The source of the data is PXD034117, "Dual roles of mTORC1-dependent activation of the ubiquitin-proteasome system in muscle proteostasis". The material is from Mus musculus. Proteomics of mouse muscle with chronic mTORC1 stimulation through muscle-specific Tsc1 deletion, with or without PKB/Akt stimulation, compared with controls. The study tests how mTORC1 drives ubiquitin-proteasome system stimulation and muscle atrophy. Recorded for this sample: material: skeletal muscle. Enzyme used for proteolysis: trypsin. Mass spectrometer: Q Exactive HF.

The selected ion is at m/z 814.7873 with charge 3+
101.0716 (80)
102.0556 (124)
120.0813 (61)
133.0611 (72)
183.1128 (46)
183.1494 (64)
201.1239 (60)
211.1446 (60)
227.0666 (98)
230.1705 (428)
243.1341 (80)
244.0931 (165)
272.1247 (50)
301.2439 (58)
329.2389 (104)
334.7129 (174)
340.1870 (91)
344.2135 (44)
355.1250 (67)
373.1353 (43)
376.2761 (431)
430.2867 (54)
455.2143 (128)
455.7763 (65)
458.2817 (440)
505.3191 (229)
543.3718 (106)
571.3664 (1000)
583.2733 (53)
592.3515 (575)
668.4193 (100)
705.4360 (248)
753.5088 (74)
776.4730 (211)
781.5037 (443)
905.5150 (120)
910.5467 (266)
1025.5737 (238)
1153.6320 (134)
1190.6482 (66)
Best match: [+229.1629]-VELPLEDQVGDLEALSEK[+229.1629], very high
Modifications: a TMT 6/10/11-plex tag on the N-terminus and a TMT 6/10/11-plex tag on K18
Chemical formula: C102[13C]8H182N22[15N]2O37
Precursor error: +3.8 ppm
Intensity explained: 93%
Bond coverage: 15 of 17
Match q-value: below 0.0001
Source protein: A-kinase anchor protein 12 (Akap12, Q9WTQ5)
Species: Mus musculus
Neutral mass: 2441.340 Da
Order taken from the database: G10-L12
Matched peaks:
ion	m/z
immonium Q	101.0716
immonium E	102.0556
int. LS-H2O	183.1128
int. LP-CO	183.1494
int. LS	201.1239
int. LP	211.1446
tag ion	230.1705
int. EL	243.1341
int. DQ	244.0931
int. VGD	272.1247
a(1)	301.2439
b(1)	329.2389
int. ELP	340.1870
y(4)-H2O²⁺	344.2135
int. EDQ-H2O	355.1250
int. EDQ	373.1353
y(1)	376.2761
a(2)	430.2867
int. PLED	455.2143
b(2)	458.2817
y(2)	505.3191
a(3)	543.3718
b(3)	571.3664
int. PLEDQ	583.2733
y(3)	592.3515
b(4)	668.4193
y(4)	705.4360
a(5)	753.5088
y(5)	776.4730
b(5)	781.5037
y(6)	905.5150
b(6)	910.5467
b(7)	1025.5737
b(8)	1153.6320
y(9)	1190.6482